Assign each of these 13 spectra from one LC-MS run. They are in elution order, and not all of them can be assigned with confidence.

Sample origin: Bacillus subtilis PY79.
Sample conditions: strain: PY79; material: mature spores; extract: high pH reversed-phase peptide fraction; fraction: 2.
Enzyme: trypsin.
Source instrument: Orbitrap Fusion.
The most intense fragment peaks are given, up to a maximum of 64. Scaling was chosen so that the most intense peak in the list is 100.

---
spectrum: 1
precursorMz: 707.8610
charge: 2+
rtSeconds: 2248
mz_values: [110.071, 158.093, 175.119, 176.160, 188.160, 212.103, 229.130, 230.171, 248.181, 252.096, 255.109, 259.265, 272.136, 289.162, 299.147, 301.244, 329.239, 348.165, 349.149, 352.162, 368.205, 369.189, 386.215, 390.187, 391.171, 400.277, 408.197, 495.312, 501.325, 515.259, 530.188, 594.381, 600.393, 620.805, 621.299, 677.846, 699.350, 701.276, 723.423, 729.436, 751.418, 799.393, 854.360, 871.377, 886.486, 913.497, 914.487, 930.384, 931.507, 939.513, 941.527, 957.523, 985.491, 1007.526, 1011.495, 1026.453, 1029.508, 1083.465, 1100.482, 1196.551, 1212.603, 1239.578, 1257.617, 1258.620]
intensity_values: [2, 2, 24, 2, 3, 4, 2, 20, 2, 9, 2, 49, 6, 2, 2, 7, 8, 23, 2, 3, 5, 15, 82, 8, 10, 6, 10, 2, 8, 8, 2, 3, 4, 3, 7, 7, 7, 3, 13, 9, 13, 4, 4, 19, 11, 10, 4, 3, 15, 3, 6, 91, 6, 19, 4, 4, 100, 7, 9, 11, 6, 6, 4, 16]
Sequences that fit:
  (tmt)-VATVEYDPNR + a sodium ion in place of a proton (+21.982 Da) (site open) (probable)
Taxon: Bacillus subtilis
Annotation:
ion	m/z
y1	175.12
y2	289.16
y3	386.22
b1	329.24
b2	400.28
b3	501.33
b4	600.39
b5	751.42
b6	914.49
b7	1029.51
y1-NH3	158.09
y2-NH3	272.14
y3-H2O	368.21
y3-NH3	369.19
b7-H2O	1011.50
a1	301.24
a5	723.42
a6	886.49
precursor-NH3++	699.35
tag ion	230.17

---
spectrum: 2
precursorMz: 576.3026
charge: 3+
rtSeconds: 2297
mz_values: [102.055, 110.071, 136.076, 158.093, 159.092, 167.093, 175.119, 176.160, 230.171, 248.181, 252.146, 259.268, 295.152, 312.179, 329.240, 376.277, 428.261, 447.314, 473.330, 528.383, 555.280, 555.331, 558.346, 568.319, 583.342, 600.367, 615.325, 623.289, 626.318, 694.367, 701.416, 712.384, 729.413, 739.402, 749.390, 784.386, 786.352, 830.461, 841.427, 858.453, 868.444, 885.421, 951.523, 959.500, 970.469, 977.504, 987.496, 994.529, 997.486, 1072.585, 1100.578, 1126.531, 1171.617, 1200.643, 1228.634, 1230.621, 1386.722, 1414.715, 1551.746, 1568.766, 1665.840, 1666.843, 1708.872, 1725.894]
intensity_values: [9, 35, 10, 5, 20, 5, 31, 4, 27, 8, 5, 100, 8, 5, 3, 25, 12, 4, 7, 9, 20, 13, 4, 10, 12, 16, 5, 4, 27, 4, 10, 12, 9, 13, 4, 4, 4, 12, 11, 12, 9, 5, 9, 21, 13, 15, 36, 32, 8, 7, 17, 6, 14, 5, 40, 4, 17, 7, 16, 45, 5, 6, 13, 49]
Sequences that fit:
  (tmt)-VRDEEELAGWHR selected as M+1 (confident)
Modifications: a TMT 6/10/11-plex tag on the N-terminus | Taxon: Bacillus subtilis
Annotation:
ion	m/z
y1	175.12
y2	312.18
y4	555.28
y5	626.32
y6	739.40
y7	868.44
y8	997.49
y9	1126.53
b1	329.24
b3	600.37
b4	729.41
b5	858.45
b6	987.50
b7	1100.58
b8	1171.62
b9	1228.63
b10	1414.72
y1-NH3	158.09
y2-NH3	295.15
b3-NH3	583.34
b4-NH3	712.38
b5-NH3	841.43
b6-NH3	970.47
a4	701.42
a5	830.46
a6	959.50
a7	1072.59
a9	1200.64
a10	1386.72
precursor	1725.89
imm E	102.06
imm H	110.07
imm W	159.09
tag ion	230.17

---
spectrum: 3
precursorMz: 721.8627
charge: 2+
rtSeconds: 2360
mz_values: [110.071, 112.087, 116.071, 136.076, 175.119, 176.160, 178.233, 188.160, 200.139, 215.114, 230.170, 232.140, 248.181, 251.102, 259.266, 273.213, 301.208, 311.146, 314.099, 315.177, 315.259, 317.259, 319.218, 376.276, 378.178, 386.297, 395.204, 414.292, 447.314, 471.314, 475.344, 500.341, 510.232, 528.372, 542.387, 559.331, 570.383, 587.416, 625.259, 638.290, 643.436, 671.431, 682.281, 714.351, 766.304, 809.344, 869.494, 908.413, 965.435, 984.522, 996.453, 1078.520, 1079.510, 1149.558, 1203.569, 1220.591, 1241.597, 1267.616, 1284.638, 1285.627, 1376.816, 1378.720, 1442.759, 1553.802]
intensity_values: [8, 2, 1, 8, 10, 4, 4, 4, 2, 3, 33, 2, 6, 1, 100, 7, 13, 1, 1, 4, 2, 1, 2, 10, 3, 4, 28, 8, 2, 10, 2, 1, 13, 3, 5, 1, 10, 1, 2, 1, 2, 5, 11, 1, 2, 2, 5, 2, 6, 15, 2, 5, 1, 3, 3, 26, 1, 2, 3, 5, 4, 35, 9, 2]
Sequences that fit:
  (tmt)-ALGVTM(ox)N(deam)DYGR (probable)
Modifications: a TMT 6/10/11-plex tag on the N-terminus, oxidation on M6 and deamidation on N7 | Taxon: Bacillus subtilis
Annotation:
ion	m/z
y1	175.12
y2	232.14
y3	395.20
y4	510.23
y5	625.26
b1	301.21
b2	414.29
b3	471.31
b4	570.38
b5	671.43
y2-NH3	215.11
y3-NH3	378.18
y7-CH4SO	809.34
y8-CH4SO	908.41
y9-CH4SO	965.44
y10-CH4SO	1078.52
b7-CH4SO	869.49
b8-CH4SO	984.52
a1	273.21
a2	386.30
a4	542.39
a5	643.44
imm R-NH3	112.09
imm Y	136.08
tag ion	230.17

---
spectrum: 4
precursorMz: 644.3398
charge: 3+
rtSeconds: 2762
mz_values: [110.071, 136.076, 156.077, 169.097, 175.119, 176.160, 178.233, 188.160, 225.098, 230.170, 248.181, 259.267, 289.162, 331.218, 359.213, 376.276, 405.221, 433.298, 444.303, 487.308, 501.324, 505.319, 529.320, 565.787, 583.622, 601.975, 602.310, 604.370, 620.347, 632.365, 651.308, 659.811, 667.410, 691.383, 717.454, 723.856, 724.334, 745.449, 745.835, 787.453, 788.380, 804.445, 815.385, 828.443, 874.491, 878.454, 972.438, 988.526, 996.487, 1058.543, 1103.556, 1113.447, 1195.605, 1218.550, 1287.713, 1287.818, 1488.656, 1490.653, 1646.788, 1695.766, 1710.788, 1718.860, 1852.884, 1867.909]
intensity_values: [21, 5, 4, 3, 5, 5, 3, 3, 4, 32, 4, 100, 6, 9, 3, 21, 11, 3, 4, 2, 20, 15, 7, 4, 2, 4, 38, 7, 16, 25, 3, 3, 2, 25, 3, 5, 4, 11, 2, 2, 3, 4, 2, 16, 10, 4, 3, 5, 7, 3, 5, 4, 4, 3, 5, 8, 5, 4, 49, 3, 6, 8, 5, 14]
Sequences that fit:
  (tmt)-TLGMIENN(deam)HADEK(tmt) (likely)
  (tmt)-TLGMIENNHADEK(tmt) selected as M+1 (unlikely)
Taxon: Bacillus subtilis
Annotation, assuming the first:
ion	m/z
y1	376.28
y2	505.32
y3	620.35
y4	691.38
y5	828.44
b1	331.22
b2	444.30
b3	501.32
b4	632.37
b5	745.45
b6	874.49
b7	988.53
b8	1103.56
y2-H2O	487.31
a4	604.37
a5	717.45
imm H	110.07
tag ion	230.17

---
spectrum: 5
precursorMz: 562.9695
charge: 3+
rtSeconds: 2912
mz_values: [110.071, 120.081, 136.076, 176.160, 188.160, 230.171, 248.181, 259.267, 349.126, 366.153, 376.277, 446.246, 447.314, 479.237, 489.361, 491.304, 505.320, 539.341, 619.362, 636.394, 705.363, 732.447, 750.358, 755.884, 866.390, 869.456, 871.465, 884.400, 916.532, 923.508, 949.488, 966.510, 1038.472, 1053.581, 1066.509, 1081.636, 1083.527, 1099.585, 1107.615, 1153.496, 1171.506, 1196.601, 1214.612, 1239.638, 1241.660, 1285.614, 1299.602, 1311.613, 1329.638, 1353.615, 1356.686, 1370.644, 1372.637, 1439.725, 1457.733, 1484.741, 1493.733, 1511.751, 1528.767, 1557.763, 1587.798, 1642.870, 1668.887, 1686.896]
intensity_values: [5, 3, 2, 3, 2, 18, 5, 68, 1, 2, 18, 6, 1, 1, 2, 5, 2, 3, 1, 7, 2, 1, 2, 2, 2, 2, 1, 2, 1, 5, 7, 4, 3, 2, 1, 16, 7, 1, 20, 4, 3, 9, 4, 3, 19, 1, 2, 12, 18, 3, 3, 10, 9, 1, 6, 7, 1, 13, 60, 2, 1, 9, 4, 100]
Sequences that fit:
  (tmt)-TDGTTILGADDK(tmt) with a sodium ion in place of a proton (+21.982 Da) (unlocalised) (possible)
Annotation:
ion	m/z
y1	376.28
y2	491.30
y6	869.46
y10	1241.66
y11	1356.69
b2	446.25
b5	705.36
b10	1196.60
precursor	1686.90
tag ion	230.17

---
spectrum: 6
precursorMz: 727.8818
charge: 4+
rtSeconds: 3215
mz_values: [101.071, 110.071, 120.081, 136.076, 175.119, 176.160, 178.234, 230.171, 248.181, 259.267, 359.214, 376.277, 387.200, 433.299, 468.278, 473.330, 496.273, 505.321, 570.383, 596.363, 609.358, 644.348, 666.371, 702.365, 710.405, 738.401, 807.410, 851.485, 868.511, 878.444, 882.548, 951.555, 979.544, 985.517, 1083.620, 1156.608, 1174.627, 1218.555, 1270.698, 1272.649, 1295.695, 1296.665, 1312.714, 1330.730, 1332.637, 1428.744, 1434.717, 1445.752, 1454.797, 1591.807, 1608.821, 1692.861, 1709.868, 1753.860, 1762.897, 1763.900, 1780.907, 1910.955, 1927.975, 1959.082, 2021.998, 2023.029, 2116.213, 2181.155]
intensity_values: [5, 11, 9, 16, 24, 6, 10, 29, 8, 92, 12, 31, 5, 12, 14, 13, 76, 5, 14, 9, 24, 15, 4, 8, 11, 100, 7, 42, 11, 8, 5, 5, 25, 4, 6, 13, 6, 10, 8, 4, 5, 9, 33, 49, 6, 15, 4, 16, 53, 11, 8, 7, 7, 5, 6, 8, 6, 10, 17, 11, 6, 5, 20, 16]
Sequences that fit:
  (tmt)-EHIELQFATYN(deam)TEAEK(tmt)RPDR selected as M+2 (probable)
Modifications: a TMT 6/10/11-plex tag on the N-terminus, deamidation on N11 and a TMT 6/10/11-plex tag on K16 | Taxon: Bacillus subtilis
Annotation:
ion	m/z
y1	175.12
y3	387.20
y9	1330.73
y10	1445.75
y11	1608.82
y12	1709.87
y13	1780.91
y14	1927.98
b1	359.21
b2	496.27
b3	609.36
b4	738.40
b5	851.49
b6	979.54
y5-H2O	882.55
y7-NH3	1083.62
y9-H2O	1312.71
y10-NH3	1428.74
y11-NH3	1591.81
y13-H2O	1762.90
y14-NH3	1910.96
a2	468.28
a4	710.41
a6	951.56
imm Q	101.07
imm H	110.07
imm F	120.08
imm Y	136.08
tag ion	230.17
y13-H2O isotope	1763.90

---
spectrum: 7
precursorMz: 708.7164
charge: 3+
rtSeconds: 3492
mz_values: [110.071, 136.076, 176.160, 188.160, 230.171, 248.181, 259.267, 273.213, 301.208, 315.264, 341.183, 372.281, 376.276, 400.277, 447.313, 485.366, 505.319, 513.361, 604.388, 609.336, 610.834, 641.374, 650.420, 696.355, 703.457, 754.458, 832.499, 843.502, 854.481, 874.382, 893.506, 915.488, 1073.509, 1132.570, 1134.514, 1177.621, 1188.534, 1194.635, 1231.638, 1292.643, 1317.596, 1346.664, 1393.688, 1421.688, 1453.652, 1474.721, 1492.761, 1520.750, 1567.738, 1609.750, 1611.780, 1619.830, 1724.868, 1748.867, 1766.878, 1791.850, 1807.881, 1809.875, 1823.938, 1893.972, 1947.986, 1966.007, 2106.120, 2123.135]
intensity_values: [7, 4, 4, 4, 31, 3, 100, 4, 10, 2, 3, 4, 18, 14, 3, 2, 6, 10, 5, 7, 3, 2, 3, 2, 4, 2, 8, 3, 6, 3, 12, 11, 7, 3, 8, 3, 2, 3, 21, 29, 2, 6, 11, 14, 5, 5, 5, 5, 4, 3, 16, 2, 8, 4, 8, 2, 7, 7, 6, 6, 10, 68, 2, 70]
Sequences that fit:
  (tmt)-AVIHQDVYDEVVEK(tmt) with a sodium ion in place of a proton (+21.982 Da) (unlocalised) (probable)
Taxon: Bacillus subtilis
Annotation:
ion	m/z
y1	376.28
y2	505.32
y3	604.39
y4	703.46
y5	832.50
y7	1132.57
y8	1231.64
y9	1346.66
y10	1474.72
y11	1611.78
y12	1724.87
y13	1823.94
b1	301.21
b2	400.28
b3	513.36
b4	650.42
b6	893.51
b9	1292.64
b10	1421.69
b11	1520.75
b12	1619.83
b13	1748.87
a1	273.21
a2	372.28
a3	485.37
a10	1393.69
a11	1492.76
imm H	110.07
imm Y	136.08
tag ion	230.17

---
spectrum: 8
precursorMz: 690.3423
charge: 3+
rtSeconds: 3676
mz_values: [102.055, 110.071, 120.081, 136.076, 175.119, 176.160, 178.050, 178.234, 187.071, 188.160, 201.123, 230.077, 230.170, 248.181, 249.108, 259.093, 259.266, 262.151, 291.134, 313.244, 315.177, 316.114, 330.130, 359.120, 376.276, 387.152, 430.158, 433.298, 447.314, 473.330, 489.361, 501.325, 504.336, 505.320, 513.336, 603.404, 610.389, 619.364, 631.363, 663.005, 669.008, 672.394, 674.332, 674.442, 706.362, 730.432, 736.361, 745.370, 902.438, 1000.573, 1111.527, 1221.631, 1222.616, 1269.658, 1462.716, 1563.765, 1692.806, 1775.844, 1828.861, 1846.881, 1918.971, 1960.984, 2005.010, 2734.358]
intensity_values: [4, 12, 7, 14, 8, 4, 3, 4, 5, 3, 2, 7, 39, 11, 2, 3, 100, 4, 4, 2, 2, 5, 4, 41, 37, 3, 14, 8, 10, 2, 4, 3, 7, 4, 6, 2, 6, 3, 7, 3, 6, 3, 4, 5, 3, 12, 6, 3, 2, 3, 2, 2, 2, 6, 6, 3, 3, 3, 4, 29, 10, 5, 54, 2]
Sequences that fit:
  (tmt)-M(ox)ETYILSLDQGTTSSR and a sodium ion in place of a proton (+21.982 Da), position not fixed by the fragments (unlikely)
Annotation:
ion	m/z
y1	175.12
y2	262.15
y7	736.36
y13	1462.72
y14	1563.77
y15	1692.81
b4-CH4SO	706.36
b9-CH4SO	1269.66
precursor-CH4SO+++	669.01
imm E	102.06
imm Y	136.08
tag ion	230.17

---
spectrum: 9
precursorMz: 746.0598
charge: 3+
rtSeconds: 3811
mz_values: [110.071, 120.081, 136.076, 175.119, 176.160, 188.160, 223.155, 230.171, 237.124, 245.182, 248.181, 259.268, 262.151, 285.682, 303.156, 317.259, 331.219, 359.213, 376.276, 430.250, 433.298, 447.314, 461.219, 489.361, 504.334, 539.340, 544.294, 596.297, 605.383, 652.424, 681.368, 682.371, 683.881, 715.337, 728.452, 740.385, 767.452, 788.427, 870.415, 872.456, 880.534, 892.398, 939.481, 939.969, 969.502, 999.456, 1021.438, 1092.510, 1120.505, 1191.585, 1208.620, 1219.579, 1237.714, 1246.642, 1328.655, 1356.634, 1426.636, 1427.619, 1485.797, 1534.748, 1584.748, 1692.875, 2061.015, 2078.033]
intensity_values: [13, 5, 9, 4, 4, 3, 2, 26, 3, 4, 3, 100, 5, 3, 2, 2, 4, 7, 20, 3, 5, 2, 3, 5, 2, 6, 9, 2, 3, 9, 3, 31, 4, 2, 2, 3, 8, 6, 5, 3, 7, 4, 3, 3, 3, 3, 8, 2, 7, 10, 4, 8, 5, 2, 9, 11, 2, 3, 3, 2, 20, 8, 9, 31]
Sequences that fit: unassigned

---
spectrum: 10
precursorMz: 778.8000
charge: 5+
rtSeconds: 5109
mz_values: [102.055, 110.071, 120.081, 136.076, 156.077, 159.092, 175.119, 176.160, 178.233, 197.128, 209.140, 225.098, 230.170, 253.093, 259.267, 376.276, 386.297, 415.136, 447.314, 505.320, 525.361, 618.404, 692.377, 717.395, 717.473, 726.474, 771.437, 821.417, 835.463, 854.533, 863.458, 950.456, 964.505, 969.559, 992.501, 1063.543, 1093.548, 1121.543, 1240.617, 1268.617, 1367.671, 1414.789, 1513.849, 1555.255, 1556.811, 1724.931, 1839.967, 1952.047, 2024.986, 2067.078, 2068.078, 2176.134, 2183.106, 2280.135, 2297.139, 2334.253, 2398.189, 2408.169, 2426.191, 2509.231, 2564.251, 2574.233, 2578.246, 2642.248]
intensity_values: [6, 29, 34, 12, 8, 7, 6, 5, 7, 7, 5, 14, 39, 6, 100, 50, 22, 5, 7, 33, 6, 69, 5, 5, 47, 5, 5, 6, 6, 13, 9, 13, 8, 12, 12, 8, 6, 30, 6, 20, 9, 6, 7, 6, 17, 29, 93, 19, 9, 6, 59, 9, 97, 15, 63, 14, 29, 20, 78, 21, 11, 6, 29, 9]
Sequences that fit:
  (tmt)-RYANEEEFVK(tmt)DLDDNEM(ox)SFLN(deam)HVLEK(tmt) selected as M+1 (probable)
Modifications: a TMT 6/10/11-plex tag on the N-terminus, a TMT 6/10/11-plex tag on K10, oxidation on M17, deamidation on N21 and a TMT 6/10/11-plex tag on K26 | Taxon: Bacillus subtilis
Annotation:
ion	m/z
y1	376.28
y2	505.32
y3	618.40
y4	717.47
y5	854.53
y6	969.56
b5	863.46
b6	992.50
b7	1121.54
b8	1268.62
b9	1367.67
b10	1724.93
b11	1839.97
b13	2068.08
b14	2183.11
b15	2297.14
b16	2426.19
b4-NH3	717.40
b15-NH3	2280.14
b16-H2O	2408.17
b17-CH4SO	2509.23
b18-H2O	2642.25
a5	835.46
a6	964.51
a7	1093.55
a8	1240.62
a16	2398.19
internal-N(deam)H-CO	225.10
internal-N(deam)H	253.09
imm E	102.06
imm H	110.07
imm F	120.08
imm Y	136.08
tag ion	230.17

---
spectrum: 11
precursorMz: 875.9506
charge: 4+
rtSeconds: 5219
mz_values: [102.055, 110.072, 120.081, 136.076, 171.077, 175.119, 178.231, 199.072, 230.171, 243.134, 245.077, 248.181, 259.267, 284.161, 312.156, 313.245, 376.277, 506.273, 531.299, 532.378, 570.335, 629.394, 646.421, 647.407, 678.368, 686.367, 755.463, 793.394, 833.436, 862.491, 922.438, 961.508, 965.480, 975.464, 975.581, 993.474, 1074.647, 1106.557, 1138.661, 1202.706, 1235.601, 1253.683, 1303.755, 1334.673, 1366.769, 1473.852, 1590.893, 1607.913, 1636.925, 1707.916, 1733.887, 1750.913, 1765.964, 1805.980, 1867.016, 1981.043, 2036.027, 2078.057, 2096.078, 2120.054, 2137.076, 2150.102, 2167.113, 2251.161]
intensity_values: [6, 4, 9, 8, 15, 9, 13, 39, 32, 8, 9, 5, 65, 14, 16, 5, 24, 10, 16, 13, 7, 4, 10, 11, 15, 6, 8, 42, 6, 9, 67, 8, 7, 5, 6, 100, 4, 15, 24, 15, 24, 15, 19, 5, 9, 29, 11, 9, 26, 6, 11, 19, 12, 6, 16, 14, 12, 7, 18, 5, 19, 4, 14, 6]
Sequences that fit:
  (tmt)-VSDFDEALEVANN(deam)TEYGLTGAVITN(deam)NRK(tmt) (possible)
  (tmt)-VSDFDEALEVAN(deam)NTEYGLTGAVITN(deam)NRK(tmt) (unlikely)
  (tmt)-VSDFDEALEVANN(deam)TEYGLTGAVITNN(deam)RK(tmt) (unlikely)
  (tmt)-VSDFDEALEVAN(deam)NTEYGLTGAVITNN(deam)RK(tmt) (unlikely)
Taxon: Bacillus subtilis
Annotation, assuming the first:
ion	m/z
y1	376.28
y2	532.38
y3	646.42
y5	862.49
y6	975.58
y7	1074.65
y9	1202.71
y10	1303.76
y12	1473.85
y13	1636.93
y14	1765.96
y15	1867.02
y17	2096.08
y18	2167.11
b3	531.30
b4	678.37
b5	793.39
b6	922.44
b7	993.47
b8	1106.56
b9	1235.60
b10	1334.67
y3-NH3	629.39
y17-H2O	2078.06
y18-NH3	2150.10
b7-H2O	975.46
a7	965.48
internal-LE	243.13
internal-DE	245.08
imm E	102.06
imm F	120.08
imm Y	136.08
tag ion	230.17

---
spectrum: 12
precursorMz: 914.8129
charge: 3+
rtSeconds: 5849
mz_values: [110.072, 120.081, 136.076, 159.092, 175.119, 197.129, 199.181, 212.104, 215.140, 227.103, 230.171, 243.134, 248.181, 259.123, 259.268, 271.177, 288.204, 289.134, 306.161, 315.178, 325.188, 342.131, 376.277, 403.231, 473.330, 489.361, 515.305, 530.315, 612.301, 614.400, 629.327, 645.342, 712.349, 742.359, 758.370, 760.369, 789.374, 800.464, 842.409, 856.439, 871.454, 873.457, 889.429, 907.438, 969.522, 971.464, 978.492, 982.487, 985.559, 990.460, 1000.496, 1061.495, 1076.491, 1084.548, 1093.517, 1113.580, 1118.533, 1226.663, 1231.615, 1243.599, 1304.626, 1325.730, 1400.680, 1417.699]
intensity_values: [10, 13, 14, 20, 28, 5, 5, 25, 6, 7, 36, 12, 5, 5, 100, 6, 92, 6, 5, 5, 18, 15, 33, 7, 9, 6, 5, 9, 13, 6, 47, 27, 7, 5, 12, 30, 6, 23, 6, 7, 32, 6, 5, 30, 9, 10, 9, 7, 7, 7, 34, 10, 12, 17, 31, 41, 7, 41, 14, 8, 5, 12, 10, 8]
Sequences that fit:
  WFDGK(tmt)DDPNLVILEIEPEDIR (confident)
Modifications: a TMT 6/10/11-plex tag on K5 | Taxon: Bacillus subtilis
Annotation:
ion	m/z
y1	175.12
y2	288.20
y3	403.23
y5	629.33
y6	758.37
y7	871.45
y8	1000.50
y9	1113.58
y10	1226.66
y11	1325.73
b6	978.49
b7	1093.52
b10	1417.70
y2-NH3	271.18
y5-NH3	612.30
y8-H2O	982.49
b7-NH3	1076.49
b10-NH3	1400.68
a2	306.16
internal-PN	212.10
internal-LE-CO	215.14
internal-EP	227.10
internal-LE	243.13
internal-PNL	325.19
internal-PED	342.13
internal-DGK(tmt)	530.32
internal-DGK(tmt)D	645.34
imm F	120.08
imm W	159.09
tag ion	230.17

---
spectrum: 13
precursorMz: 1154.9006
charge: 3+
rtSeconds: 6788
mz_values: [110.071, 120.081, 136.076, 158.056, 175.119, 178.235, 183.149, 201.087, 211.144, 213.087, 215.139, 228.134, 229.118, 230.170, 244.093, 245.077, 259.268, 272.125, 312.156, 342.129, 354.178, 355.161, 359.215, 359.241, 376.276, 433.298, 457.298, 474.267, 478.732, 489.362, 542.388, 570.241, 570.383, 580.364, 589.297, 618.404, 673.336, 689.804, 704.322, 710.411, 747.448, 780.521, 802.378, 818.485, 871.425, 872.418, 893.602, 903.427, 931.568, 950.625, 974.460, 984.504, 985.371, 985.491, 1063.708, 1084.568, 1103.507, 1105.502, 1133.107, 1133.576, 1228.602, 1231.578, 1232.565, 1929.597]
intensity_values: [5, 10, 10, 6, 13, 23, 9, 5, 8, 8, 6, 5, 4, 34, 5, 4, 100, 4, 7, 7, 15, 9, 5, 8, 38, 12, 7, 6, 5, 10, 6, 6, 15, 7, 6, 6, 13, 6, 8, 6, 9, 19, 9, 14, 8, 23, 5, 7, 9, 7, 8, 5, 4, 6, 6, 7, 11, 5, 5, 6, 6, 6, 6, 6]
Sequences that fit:
  (tmt)-EAAGN(deam)ETAEQM(ox)VQSVYDDFTVIAEELK(tmt) (probable)
Modifications: a TMT 6/10/11-plex tag on the N-terminus, deamidation on N5, oxidation on M11 and a TMT 6/10/11-plex tag on K27 | Taxon: Bacillus subtilis
Annotation:
ion	m/z
y1	376.28
y2	489.36
y3	618.40
y4	747.45
y5	818.49
y6	931.57
b1	359.22
b5	673.34
b6	802.38
b7	903.43
b8	974.46
b9	1103.51
b10	1231.58
precursor-CH4SO+++	1133.58
internal-AGN(deam)	244.09
imm F	120.08
imm Y	136.08
tag ion	230.17